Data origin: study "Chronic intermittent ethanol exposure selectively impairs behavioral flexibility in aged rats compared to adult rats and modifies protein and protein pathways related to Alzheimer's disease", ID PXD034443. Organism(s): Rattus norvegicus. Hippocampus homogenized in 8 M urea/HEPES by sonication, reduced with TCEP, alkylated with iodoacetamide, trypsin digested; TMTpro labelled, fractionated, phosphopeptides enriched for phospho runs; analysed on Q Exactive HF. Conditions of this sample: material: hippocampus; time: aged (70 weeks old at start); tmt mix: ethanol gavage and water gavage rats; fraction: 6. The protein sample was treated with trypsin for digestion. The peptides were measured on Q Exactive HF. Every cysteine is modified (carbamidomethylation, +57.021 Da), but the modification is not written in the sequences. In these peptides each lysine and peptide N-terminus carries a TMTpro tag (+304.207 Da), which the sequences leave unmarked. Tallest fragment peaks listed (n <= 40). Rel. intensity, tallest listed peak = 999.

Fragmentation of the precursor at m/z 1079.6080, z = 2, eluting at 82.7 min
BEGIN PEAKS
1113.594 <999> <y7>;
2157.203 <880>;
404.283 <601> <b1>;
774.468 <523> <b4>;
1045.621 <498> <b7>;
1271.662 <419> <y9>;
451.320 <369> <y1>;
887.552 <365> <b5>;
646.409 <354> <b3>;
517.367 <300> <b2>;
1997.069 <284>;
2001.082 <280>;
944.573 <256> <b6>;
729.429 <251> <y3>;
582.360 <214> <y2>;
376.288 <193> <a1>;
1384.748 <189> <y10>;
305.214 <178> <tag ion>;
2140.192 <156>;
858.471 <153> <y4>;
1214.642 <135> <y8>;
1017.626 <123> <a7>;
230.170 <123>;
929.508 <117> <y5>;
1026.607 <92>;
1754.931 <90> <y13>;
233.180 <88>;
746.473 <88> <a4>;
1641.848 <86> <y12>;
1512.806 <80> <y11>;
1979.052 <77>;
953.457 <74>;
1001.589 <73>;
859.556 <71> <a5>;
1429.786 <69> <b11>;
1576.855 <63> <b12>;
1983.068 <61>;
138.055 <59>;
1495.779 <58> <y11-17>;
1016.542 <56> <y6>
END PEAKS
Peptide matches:
1. VIEQLGTPSAEFMK [0.99]
Formula: C85[13C]14H162N18[15N]4O28S; Precursor mass error: +0.6 ppm; Intensity explained: 75%; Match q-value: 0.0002; Protein match: Mitogen-activated protein kinase 9 (Mapk9, P49186); Protein's organism: Rattus norvegicus; Precursor neutral mass: 2157.201 Da; Order not fixed by the main ion series: none